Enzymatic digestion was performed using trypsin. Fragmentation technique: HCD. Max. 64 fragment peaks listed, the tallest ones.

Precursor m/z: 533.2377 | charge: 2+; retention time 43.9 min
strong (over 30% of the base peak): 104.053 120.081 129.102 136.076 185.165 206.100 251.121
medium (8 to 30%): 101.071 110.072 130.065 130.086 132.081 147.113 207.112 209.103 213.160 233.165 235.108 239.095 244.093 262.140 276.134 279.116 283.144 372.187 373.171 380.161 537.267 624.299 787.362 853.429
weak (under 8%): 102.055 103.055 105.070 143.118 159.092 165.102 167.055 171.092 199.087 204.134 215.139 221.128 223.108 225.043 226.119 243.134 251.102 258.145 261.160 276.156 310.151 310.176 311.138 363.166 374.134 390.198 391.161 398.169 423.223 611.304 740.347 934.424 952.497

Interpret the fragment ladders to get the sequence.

The precursor m/z of 533.2377 at charge 2+ translates to a neutral mass of 1064.461 Da.

With water plus a proton (19.018) as the starting point, the y ladder from the C-terminus reads:
y1 147.113: +128.095 = K
y2 262.140: +115.027 = D
y3 390.198: +128.058 = Q
y4 537.267: +147.069 = F
y5 624.299: +87.032 = S
y6 787.362: +163.063 = Y
y7 934.424: +147.062 = F
MH+ minus the last y ion: 131.04 = M

The matched sequence, MFYSFQDK, has a theoretical mass of 1064.464 Da.

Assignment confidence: 0.99
Assignments:
mz,ion
101.071,Q immonium
104.053,M immonium
120.081,F immonium
129.102,y1-H2O
130.086,y1-NH3
136.076,Y immonium
147.113,y1
207.112,internal SF-CO
223.108,internal YS-CO
235.108,internal SF
244.093,internal QD
251.102,internal YS
251.121,a2
262.140,y2
276.134,internal FQ
279.116,b2
283.144,internal FY-CO
311.138,internal FY
363.166,internal SFQ
372.187,y3-H2O
373.171,y3-NH3
380.161,internal FYS-H2O
390.198,y3
391.161,internal FQD
398.169,internal FYS
537.267,y4
624.299,y5
787.362,y6
934.424,y7
Likely co-fragmented peptide: IVLETSFEK (2+, m/z 533.29): b2 213.160, y2 276.156, y3 423.223, y5 611.304, y6 740.347, y7 853.429, y8 952.497